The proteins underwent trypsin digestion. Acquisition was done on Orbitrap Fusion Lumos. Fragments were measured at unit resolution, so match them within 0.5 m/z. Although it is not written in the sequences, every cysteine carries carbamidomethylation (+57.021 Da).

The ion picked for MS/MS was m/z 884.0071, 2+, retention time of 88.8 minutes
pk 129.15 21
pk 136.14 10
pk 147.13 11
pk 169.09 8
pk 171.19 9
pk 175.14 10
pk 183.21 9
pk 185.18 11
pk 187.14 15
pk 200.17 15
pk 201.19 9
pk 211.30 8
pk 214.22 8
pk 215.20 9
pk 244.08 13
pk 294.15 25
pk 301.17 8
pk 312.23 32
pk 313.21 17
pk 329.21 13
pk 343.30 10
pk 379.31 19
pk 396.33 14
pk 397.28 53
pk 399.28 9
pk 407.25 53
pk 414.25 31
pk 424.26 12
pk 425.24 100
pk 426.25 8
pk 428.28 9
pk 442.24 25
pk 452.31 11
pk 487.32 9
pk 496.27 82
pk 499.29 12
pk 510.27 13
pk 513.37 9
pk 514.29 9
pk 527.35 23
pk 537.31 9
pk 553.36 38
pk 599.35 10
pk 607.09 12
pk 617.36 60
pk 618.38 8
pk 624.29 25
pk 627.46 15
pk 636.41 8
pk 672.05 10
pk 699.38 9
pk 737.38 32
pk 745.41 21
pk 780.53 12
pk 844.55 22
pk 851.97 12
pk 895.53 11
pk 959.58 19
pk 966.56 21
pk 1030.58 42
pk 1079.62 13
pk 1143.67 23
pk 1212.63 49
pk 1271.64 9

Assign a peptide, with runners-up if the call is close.
  [Gln->pyro-Glu]-QVTIAQLADVKPLLM[Oxidation]K (confidence 99%)

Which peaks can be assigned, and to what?
- 129.15: y1-H2O
- 147.13: y1
- 183.21: a2
- 294.15: y2 or b3-H2O
- 312.23: b3
- 397.28: a4
- 407.25: y3
- 425.24: b4
- 426.25: b4 iso1
- 496.27: b5
- 599.35: y5-H2O
- 617.36: y5
- 618.38: y5 iso1
- 624.29: b6
- 636.41: y11 2+
- 672.05: y12 2+ or b13-H2O 2+
- 737.38: b7
- 745.41: y6
- 844.55: y7
- 895.53: a9
- 959.58: y8
- 1030.58: y9
- 1143.67: y10
- 1271.64: y11

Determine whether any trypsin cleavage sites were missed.
It has none.

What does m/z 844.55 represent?
The ion y7 gives the peak at m/z 844.55; it corresponds to the last 7 residues (VKPLLMK), charge 1+.